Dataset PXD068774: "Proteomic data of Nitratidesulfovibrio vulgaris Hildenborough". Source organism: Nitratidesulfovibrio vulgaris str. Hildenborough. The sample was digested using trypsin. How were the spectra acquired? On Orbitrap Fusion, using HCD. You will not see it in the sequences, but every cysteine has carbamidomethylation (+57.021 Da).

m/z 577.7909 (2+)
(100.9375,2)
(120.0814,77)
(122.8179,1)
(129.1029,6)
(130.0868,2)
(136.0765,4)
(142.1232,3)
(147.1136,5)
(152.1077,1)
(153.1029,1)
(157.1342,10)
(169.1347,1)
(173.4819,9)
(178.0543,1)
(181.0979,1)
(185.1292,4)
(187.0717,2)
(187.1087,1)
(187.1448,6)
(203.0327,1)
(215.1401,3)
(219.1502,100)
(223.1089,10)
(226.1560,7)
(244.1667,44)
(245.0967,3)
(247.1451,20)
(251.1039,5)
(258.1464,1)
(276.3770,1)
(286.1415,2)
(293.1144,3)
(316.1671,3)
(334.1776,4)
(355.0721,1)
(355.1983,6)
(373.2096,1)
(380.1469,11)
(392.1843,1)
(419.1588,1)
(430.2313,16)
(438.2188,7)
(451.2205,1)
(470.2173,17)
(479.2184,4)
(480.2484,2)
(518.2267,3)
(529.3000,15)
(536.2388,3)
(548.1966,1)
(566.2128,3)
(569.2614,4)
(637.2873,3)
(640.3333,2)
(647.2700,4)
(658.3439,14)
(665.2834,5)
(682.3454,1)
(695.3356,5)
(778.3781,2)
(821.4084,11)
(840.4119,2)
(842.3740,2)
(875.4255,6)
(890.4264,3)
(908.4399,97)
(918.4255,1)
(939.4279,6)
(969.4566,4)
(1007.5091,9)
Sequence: FVSYEVGEPK, probability 99%
Explained intensity: 78%; Bond coverage: 9 of 9; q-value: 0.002; Species: Nitratidesulfovibrio vulgaris; Precursor neutral mass: 1153.567 Da; Order not fixed by the main ion series: none
Annotation: 120.0814 (imm F); 129.1029 (y1-H2O); 130.0868 (y1-NH3); 136.0765 (imm Y); 147.1136 (y1); 187.0717 (int GE); 187.1087 (int VS); 219.1502 (a2); 223.1089 (int SY-CO); 226.1560 (y2-H2O); 244.1667 (y2); 247.1451 (b2); 251.1039 (int SY); 286.1415 (int EVG); 293.1144 (int YE); 316.1671 (b3-H2O); 334.1776 (b3); 355.1983 (y3-H2O); 373.2096 (y3); 380.1469 (int SYE); 392.1843 (int YEV); 430.2313 (y4); 479.2184 (int VSYE); 529.3000 (y5); 640.3333 (y6-H2O); 658.3439 (y6); 821.4084 (y7); 890.4264 (y8-H2O); 908.4399 (y8); 1007.5091 (y9)